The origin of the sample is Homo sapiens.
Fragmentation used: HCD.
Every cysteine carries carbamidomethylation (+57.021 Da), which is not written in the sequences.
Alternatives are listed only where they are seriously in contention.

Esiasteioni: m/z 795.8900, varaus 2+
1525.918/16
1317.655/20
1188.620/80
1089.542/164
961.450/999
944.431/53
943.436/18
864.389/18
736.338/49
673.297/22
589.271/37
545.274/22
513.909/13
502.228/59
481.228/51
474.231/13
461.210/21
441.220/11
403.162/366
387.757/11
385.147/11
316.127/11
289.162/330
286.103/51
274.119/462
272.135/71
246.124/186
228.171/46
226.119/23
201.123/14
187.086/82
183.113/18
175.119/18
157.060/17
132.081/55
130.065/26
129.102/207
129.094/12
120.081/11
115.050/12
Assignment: SWEVKPQFQGDNR (confident, 99%)
Molecular formula: C70H103N21O22
Residues whose order the peaks leave open: S1-W2, G10-D11
Fragment ions: 120.081 imm. F, 175.119 y1, 226.119 int. PQ, 228.171 int. VK, 246.124 a2, 272.135 y2-NH3, 274.119 b2, 289.162 y2, 316.127 int. WE, 385.147 b3-H2O, 403.162 b3, 461.210 y4, 481.228 y8++, 502.228 b4, 545.274 y9++, 589.271 y5, 673.297 int. PQFQGD, 736.338 y6, 864.389 y7, 943.436 y8-H2O, 944.431 y8-NH3, 961.450 y8, 1089.542 y9, 1188.620 y10, 1317.655 y11